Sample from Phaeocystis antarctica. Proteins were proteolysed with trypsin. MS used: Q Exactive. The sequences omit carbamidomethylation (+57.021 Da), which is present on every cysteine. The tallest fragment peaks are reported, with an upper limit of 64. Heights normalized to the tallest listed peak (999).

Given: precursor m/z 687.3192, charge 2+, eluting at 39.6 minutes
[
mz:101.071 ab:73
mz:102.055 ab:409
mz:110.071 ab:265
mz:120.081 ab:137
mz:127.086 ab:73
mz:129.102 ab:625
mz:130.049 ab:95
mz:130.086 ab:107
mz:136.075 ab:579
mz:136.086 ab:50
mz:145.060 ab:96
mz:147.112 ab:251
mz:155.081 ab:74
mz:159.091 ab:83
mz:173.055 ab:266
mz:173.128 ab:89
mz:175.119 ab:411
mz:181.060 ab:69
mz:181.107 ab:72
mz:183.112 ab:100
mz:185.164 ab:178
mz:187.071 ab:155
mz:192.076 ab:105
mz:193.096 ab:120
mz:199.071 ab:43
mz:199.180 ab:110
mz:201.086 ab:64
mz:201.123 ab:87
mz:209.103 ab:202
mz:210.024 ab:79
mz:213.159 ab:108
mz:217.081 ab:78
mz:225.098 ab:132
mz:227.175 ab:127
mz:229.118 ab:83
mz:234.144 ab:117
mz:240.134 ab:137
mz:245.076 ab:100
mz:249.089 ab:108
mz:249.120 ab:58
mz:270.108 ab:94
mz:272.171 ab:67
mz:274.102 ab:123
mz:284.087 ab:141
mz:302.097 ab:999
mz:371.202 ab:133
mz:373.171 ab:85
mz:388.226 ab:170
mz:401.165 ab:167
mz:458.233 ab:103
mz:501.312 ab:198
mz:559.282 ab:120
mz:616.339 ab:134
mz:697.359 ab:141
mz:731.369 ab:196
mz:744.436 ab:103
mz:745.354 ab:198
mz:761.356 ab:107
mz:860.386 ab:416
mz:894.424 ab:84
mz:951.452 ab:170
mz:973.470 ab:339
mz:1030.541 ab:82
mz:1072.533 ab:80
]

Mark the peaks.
{"147.112": "y1", "234.144": "y2", "371.202": "y3", "458.233": "y4", "559.282": "y5", "745.354": "y6", "860.386": "y7", "973.470": "y8", "1072.533": "y9", "173.055": "b2", "302.097": "b3", "401.165": "b4", "129.102": "y1-H2O", "130.086": "y1-NH3", "284.087": "b3-H2O", "145.060": "a2", "274.102": "a3", "373.171": "a4", "102.055": "Imm-E", "110.071": "Imm-H", "159.091": "Imm-W"}

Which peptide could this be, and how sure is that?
{"DGEVIDWTSHSK": 0.99}

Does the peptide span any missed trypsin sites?
Missed cleavages: none.

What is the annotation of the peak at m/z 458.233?
Ion y4 is the peak at m/z 458.233: the last 4 residues (SHSK), charge 1+.